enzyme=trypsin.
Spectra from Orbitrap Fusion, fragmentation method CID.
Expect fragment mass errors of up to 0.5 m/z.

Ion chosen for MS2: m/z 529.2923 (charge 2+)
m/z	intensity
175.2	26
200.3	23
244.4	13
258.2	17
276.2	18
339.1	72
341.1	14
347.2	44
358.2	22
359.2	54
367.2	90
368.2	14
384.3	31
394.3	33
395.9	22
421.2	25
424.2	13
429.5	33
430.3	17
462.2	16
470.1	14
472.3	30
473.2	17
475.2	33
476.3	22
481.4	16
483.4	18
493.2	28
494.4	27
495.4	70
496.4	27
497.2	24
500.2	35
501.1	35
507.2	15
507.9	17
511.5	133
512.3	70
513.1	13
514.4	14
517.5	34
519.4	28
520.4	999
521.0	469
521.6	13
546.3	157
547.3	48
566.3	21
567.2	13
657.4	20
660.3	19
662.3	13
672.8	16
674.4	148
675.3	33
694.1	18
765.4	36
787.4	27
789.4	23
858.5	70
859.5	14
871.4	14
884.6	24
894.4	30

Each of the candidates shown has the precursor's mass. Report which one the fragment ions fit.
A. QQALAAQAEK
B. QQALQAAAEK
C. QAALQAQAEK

Answer: C (QAALQAQAEK). Tally of matched b and y ions: 5 for A, 2 for B and 12 for C.

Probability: 0.99
Peak assignments: p-H2O++ at 520.4 | y5 at 546.3 | y6 at 674.4 | b4-NH3 at 367.2 | b5 at 512.3 | b5-NH3 at 495.4 | y8 at 858.5 | y5 M+1 at 547.3 | y3 at 347.2 | b8-NH3 at 765.4 | y7++ at 394.3 | y6 M+1 at 675.3 | y4 at 475.2 | b4 at 384.3 | b9-NH3 at 894.4 | y7 at 787.4 | b5-NH3 M+1 at 496.4 | b6-NH3 at 566.3 | y6-NH3 at 657.4 | y8 M+1 at 859.5 | b4-NH3 M+1 at 368.2